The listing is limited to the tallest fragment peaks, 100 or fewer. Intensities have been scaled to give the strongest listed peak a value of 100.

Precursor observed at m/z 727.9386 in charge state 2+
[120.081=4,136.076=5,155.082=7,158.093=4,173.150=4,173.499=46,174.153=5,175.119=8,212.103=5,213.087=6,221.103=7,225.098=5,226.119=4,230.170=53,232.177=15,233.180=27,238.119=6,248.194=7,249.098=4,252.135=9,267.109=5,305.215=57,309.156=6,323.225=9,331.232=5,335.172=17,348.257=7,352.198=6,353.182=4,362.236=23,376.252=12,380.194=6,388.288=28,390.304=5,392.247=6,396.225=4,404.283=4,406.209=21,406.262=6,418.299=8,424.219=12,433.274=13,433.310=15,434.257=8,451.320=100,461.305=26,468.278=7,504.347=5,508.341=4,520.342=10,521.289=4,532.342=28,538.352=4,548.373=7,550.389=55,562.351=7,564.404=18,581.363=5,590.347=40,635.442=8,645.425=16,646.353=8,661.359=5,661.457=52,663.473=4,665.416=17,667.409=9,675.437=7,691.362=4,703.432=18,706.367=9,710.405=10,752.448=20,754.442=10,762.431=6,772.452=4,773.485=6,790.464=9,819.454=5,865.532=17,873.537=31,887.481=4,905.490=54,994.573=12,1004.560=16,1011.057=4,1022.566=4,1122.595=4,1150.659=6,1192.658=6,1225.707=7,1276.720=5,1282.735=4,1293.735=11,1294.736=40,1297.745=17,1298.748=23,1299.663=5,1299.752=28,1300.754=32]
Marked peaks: y(1) 451.320, y(2) 550.389, y(3) 665.416, y(4) 752.448, y(5) 865.532, y(5)++ 433.274, y(6) 994.573, b(1) 362.236, b(2) 461.305, b(3) 590.347, b(4) 703.432, b(5) 790.464, b(6) 905.490, b(7) 1004.560, b(5)-H2O 772.452, b(6)-H2O 887.481, a(2) 433.310, a(3) 562.351, a(4) 675.437, intact tag 305.215
First choice: [TMTpro]-GVELSDVK[TMTpro] [secure]
PTMs: a TMTpro tag on the N-terminus and a TMTpro tag on K8 | Monoisotopic mass: 1453.8637 Da | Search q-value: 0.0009 | Protein's organism: Rattus norvegicus

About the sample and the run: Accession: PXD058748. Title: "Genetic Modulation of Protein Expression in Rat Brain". Sample from Rattus norvegicus. Sample details: material: whole brain. Digested with trypsin. Fragmentation was carried out by HCD, with Orbitrap Fusion as the instrument.